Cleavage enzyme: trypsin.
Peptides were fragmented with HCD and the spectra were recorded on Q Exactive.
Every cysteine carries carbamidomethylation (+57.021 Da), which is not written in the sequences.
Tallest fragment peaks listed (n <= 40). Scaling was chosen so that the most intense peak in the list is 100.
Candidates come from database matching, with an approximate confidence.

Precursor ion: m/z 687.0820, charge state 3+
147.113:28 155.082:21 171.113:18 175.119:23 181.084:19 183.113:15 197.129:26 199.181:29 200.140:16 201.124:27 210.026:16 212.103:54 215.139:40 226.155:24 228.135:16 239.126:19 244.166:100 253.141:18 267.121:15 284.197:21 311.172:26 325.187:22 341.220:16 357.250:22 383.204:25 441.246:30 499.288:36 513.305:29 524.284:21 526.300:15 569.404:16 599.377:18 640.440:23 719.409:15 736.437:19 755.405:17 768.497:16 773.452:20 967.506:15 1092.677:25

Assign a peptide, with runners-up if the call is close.
AGVTIAQGGVLPNIQAVLLPK (prob. 99%)

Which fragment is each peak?
y1 = 147.113; a3 = 200.140; y2-H2O = 226.155; b3 = 228.135; y2 = 244.166; int. AVL = 284.197; b4-H2O = 311.172; int. LPN = 325.187; y3 = 357.250; b6 = 513.305; int. PNIQA = 524.284; y5 = 569.404; y6 = 640.440; b9 = 755.405; y7 = 768.497; y10 = 1092.677

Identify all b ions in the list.
b3, b6 and b9.